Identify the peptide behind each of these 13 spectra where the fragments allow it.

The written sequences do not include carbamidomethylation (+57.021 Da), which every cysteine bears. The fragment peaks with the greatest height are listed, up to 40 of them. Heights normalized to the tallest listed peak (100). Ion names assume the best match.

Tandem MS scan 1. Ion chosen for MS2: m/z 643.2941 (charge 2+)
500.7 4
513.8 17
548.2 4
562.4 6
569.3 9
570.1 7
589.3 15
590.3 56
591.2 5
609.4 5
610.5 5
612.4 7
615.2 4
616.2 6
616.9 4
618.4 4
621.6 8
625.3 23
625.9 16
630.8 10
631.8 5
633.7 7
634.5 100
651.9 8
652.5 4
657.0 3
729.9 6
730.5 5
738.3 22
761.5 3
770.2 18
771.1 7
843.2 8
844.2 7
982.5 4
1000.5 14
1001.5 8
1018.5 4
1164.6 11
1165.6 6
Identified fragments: nothing assigned
Ranked matches: no peptide assigned

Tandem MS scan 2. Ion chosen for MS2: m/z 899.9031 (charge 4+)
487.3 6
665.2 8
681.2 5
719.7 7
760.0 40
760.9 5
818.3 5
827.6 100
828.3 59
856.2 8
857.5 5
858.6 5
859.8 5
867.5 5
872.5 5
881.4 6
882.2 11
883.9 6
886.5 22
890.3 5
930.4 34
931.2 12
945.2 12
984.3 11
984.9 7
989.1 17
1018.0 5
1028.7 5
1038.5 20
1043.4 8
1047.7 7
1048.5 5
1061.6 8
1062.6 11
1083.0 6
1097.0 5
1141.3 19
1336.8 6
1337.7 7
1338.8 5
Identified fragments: nothing assigned
Ranked matches: no confident match

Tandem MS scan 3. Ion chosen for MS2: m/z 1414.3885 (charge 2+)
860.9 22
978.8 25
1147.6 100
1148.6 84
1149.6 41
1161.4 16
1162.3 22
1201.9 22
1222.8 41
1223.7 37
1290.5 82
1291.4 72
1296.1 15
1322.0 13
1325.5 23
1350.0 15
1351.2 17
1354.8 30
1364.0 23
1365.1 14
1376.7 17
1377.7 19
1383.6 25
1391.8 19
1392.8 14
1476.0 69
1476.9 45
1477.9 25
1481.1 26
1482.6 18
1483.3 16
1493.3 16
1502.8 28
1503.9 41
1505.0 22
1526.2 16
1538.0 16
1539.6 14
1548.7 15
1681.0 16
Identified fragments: nothing assigned
Ranked matches: unassigned

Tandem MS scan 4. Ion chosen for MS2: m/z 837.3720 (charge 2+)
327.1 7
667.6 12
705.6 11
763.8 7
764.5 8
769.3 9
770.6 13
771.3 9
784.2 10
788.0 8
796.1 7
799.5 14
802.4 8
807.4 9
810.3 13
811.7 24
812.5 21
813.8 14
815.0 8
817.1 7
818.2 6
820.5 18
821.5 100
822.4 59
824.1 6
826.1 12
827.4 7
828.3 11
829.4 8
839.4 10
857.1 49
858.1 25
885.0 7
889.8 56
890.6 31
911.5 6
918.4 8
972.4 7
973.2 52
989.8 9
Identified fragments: nothing assigned
Ranked matches: unassigned

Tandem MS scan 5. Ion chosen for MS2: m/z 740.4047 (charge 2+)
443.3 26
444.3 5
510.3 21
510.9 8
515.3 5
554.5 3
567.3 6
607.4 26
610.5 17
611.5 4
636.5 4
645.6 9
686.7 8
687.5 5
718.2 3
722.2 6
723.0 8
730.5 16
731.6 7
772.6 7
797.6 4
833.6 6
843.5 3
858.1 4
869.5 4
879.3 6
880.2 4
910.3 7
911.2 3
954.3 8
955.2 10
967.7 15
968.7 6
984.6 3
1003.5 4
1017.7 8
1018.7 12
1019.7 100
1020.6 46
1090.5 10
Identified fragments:
772.6,y_7
869.5,y_8
984.6,y_9
Ranked matches: {"APTLIDPATVTQPR": 0.35, "something unlisted": 0.65}

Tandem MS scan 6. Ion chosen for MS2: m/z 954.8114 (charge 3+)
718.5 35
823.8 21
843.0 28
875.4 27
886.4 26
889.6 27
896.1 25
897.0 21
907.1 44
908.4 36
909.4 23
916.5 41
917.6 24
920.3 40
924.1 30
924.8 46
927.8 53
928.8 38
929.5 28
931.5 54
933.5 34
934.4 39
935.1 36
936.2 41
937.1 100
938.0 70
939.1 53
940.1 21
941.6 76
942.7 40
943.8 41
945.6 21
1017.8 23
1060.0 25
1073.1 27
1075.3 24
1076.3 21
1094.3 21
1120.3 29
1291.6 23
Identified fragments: nothing assigned
Ranked matches: unassigned

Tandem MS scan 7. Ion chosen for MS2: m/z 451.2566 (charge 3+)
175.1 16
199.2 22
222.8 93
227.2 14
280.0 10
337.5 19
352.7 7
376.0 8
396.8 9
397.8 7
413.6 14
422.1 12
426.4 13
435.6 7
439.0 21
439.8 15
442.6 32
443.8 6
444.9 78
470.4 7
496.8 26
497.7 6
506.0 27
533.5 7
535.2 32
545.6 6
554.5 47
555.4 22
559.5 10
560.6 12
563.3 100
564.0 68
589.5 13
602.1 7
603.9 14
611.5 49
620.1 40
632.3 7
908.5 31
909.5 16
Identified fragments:
175.1,y_1
222.8,y_3++
559.5,y_4
470.4,y_7++
506.0,y_8++
563.3,y_9++
376.0,y_9+++
620.1,y_10++
227.2,b_2
908.5,b_8
589.5,b_10++
426.4,y_3-H2O
496.8,y_8-H2O++
554.5,y_9-H2O++
199.2,a_2
909.5,b_8 M+1
Ranked matches: {"LLDASHRDLRR": 0.80, "something unlisted": 0.20}

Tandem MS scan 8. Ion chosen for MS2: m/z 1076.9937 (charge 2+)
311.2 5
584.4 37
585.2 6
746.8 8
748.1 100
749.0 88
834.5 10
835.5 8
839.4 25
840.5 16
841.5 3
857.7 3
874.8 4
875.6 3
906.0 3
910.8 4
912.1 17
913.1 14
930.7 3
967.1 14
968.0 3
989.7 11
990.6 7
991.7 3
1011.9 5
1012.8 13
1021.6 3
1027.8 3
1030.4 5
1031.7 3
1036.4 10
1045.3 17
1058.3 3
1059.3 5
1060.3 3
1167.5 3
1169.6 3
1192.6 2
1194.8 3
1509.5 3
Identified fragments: nothing assigned
Ranked matches: no reliable match

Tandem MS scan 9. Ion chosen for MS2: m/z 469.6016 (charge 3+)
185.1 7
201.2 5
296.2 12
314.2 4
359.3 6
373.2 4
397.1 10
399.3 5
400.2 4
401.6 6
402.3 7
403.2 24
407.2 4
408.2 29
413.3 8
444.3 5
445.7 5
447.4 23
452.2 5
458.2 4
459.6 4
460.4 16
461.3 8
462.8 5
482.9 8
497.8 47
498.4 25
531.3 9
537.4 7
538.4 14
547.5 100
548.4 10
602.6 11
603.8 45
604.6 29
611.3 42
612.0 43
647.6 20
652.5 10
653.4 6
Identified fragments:
447.4,y_7++
497.8,y_8++
547.5,y_9++
603.8,y_10++
647.6,y_11++
201.2,b_2
314.2,b_3
413.3,b_4
538.4,y_9-H2O++
296.2,b_3-H2O
403.2,b_7++ or y_10+++
Ranked matches: {"LSIVTYKPQTTR": 0.95}

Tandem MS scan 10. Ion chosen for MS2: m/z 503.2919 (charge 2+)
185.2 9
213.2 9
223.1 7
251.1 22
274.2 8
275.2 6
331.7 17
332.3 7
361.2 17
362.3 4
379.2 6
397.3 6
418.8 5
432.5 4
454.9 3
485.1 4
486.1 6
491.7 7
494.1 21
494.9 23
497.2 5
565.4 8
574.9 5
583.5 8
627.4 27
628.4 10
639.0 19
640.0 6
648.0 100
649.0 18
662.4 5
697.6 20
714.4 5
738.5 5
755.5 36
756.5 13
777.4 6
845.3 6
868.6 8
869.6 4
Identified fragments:
627.4,y_5
755.5,y_6
868.6,y_7
251.1,b_2
379.2,b_3
738.5,y_6-NH3
361.2,b_3-H2O
223.1,a_2
494.1,parent-H2O++
628.4,y_5 M+1
756.5,y_6 M+1
869.6,y_7 M+1
Ranked matches: {"HLQPLLER": 0.70, "something unlisted": 0.30}

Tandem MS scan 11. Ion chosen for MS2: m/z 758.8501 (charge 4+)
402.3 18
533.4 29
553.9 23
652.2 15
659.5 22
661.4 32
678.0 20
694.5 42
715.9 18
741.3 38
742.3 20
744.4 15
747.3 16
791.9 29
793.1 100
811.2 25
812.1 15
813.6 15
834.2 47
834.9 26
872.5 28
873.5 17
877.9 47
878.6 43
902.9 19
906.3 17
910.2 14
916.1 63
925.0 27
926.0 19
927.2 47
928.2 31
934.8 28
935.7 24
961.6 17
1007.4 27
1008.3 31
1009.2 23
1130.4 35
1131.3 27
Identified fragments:
402.3,y_4
533.4,y_5
661.4,y_6
741.3,b_13++
927.2,b_17++
1008.3,b_18++
1130.4,b_20++
877.9,b_23+++
834.2,b_16++ or b_22+++
Ranked matches: {"YLLGSHDQVGCHNGGAWYQDLQMIGGR": 0.90}

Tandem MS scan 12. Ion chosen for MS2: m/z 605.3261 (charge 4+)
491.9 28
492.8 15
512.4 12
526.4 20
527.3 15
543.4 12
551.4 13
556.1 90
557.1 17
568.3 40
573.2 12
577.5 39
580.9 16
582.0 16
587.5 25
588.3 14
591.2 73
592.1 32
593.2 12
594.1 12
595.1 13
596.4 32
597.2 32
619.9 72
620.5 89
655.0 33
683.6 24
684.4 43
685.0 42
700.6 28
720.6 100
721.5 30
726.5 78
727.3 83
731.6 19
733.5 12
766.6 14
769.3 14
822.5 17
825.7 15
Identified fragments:
543.4,y_5
556.1,y_11++
619.9,y_13++
684.4,y_14++
822.5,y_16++
726.5,y_20+++
655.0,b_11++
526.4,b_8++ or y_5-NH3
591.2,y_12++ or b_9++
683.6,b_12++ or y_19+++
Ranked matches: {"LKEFKEYLEGAGAARPDIAALR": 0.90}

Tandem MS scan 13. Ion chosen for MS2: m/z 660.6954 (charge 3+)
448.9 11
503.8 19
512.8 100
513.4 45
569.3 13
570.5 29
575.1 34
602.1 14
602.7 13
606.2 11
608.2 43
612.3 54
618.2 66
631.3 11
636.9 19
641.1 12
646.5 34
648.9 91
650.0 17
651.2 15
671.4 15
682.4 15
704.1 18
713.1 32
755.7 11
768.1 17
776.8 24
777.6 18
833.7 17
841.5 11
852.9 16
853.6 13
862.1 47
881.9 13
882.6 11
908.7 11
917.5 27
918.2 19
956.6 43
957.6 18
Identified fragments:
682.4,b_7
881.9,b_20++
917.5,b_21++
612.3,b_21+++
908.7,b_21-H2O++
Ranked matches: {"GKAAEPKSAAKPAPASASAAAK": 0.55, "something unlisted": 0.45}

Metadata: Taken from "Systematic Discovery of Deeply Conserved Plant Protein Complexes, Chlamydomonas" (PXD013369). organism=Chlamydomonas reinhardtii. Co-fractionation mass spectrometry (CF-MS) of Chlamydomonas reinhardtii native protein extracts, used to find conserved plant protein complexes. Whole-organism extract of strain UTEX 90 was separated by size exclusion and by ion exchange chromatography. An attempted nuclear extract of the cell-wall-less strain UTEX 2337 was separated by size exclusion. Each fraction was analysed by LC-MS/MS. The sample: run type: fraction series; strain: UTEX 2337 (cell wall-less); material: whole cells; extract: nuclear extract (CelLytic PN kit); method: size exclusion fractionation (BioSep-SEC-s4000), Orbitrap Fusion; fraction: 34. The digest was prepared with trypsin. Low-resolution MS/MS; allow 0.5 m/z on fragment masses.